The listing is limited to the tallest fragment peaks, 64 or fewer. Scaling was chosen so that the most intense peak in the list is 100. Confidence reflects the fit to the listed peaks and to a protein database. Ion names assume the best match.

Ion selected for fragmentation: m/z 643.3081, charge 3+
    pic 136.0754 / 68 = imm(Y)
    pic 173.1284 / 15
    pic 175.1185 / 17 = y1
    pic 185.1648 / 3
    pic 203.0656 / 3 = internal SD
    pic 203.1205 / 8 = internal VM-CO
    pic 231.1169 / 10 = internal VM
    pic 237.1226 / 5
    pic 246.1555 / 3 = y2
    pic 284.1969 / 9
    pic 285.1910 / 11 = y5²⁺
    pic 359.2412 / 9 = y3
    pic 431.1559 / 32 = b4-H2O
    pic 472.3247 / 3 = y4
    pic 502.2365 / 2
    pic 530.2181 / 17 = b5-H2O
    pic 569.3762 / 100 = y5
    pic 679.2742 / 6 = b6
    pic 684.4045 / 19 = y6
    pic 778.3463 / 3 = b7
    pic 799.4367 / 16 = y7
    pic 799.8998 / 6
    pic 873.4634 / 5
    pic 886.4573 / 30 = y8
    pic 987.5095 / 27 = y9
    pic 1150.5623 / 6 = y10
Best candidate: EGFDVMVYTSDDPIIAR (confidence 0.99)
Molecular formula: C85H130N20O29S
Monoisotopic mass: 1926.9033 Da
Precursor mass error: -0.4 ppm
Bond coverage: 11 of 16
Protein match: Thiazole synthase (thiG, Q88CS6)
Protein positions: 139-155

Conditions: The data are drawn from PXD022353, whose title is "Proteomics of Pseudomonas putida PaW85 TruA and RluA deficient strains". Source species: Pseudomonas putida KT2440. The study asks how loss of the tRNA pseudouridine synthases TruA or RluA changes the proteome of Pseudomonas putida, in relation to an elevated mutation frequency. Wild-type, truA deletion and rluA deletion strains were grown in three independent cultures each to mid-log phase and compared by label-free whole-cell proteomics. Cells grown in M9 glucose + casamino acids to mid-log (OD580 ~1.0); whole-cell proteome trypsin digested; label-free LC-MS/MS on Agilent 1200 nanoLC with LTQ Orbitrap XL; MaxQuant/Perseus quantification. Protease used: trypsin. Run on LTQ Orbitrap XL.